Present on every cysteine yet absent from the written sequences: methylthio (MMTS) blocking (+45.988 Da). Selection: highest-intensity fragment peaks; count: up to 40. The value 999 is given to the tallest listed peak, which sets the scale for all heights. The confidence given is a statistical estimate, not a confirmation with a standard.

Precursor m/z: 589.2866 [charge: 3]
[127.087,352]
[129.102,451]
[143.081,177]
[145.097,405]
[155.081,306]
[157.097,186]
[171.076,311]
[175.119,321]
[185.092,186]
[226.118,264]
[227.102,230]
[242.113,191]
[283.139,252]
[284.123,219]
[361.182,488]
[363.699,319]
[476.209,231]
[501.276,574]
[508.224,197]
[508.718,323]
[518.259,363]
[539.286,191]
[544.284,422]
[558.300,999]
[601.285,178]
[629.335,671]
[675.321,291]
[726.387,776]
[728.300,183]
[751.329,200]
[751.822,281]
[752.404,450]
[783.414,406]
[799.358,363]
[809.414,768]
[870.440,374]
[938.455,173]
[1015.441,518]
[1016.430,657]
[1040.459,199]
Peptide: APGDKGESGPSGPAGPTGAR (0.90)
Modifications: none | Chemical formula: C72H116N24O28 | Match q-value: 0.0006 | From protein: Collagen alpha-1(I) chain (COL1A1, P02452) | Protein positions: 777-796
Explained peaks: 175.12 y1+ | 226.12 b3+ | 242.11 internal SGP | 283.14 internal GPAG | 363.70 y8++ | 501.28 y5+ | 558.30 y6+ | 629.34 y7+ | 726.39 y8+ | 783.41 y9+ | 799.36 b9+ | 870.44 y10+ | 1040.46 b12+

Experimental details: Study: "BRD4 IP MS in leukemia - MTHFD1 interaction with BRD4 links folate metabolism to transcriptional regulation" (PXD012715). This one is from Homo sapiens. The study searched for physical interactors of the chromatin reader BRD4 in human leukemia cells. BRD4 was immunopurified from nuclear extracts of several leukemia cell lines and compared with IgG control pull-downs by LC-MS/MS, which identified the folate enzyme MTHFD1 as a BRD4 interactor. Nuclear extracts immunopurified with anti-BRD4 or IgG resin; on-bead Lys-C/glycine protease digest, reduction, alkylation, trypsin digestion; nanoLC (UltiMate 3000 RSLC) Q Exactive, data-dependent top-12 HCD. Sample details: material: nuclear extract of leukemia cells; treatment: IgG control pull-down; extract: BRD4 immunopurification, on-bead digest. For digestion, trypsin was used. Tandem mass spectra were obtained on Q Exactive by means of HCD fragmentation.